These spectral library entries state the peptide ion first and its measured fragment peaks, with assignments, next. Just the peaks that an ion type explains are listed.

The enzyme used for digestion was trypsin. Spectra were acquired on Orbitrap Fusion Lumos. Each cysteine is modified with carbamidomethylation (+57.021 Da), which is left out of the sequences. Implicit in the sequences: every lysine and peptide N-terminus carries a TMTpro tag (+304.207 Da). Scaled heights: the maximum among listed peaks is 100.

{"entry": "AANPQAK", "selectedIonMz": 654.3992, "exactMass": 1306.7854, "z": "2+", "ms2": {"305.214": [17, "intact tag"], "348.256": [16, "a1"], "376.251": [49, "b1"], "447.288": [33, "b2"], "451.319": [38, "y1"], "522.357": [33, "y2"], "533.337": [14, "a3"], "561.331": [90, "b3"], "633.393": [4, "y3-NH3"], "645.886": [20, "precursor-NH3++"], "650.417": [7, "y3"], "658.386": [8, "b4"], "747.467": [100, "y4"], "786.439": [27, "b5"], "844.488": [4, "y5-NH3"], "857.477": [17, "b6"], "861.513": [15, "y5"], "932.550": [11, "y6"]}}
P(correct): 0.99

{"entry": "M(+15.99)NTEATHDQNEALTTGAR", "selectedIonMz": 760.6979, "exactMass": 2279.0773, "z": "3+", "ms2": {"110.071": [45, "immonium H"], "175.119": [20, "y1"], "253.094": [20, "internal HD"], "505.273": [37, "y5"], "603.342": [17, "b3-CH4SO"], "610.780": [35, "b8++"], "618.359": [25, "y6"], "656.816": [42, "y12++"], "689.390": [51, "y7"], "739.366": [100, "precursor-CH4SO+++"], "803.421": [32, "b5-CH4SO"], "818.438": [28, "y8"], "831.870": [18, "b12++"], "867.421": [25, "b5"], "904.467": [39, "b6-CH4SO"], "932.482": [39, "y9"], "968.469": [42, "b6"], "1043.518": [21, "y10-NH3"], "1053.491": [21, "b17++"], "1060.545": [60, "y10"], "1175.565": [74, "y11"], "1312.622": [35, "y12"], "1413.679": [18, "y13"]}}
P(correct): 0.99

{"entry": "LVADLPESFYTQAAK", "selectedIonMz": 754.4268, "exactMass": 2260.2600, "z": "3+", "ms2": {"120.081": [10, "immonium F"], "136.075": [7, "immonium Y"], "199.108": [3, "internal PE-CO"], "227.102": [12, "internal PE"], "230.113": [5, "internal TQ"], "265.118": [4, "internal YT"], "286.139": [3, "internal VAD"], "296.123": [32, "internal PES-H2O"], "301.150": [3, "internal TQA"], "305.214": [4, "intact tag"], "314.134": [11, "internal PES"], "390.303": [2, "a1"], "418.298": [12, "b1"], "451.319": [34, "y1"], "517.366": [12, "b2"], "522.356": [52, "y2"], "588.403": [7, "b3"], "593.393": [35, "y3"], "703.430": [62, "b4"], "721.451": [12, "y4"], "788.519": [4, "a5"], "816.513": [100, "b5"], "822.499": [16, "y5"], "985.561": [5, "y6"], "1042.608": [7, "b7"], "1111.630": [10, "b8-H2O"], "1129.641": [7, "b8"], "1258.693": [3, "b9-H2O"], "1276.709": [3, "b9"]}}
P(correct): 0.99

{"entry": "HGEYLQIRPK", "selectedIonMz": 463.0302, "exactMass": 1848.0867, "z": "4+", "ms2": {"221.640": [36, "b1++"], "305.214": [27, "intact tag"], "314.672": [20, "b3++"], "396.204": [13, "b4++"], "414.279": [14, "a1"], "442.273": [100, "b1"], "451.319": [67, "y1"], "548.371": [19, "y2"], "611.387": [18, "y7++"], "704.420": [17, "y9++"]}}
P(correct): 0.98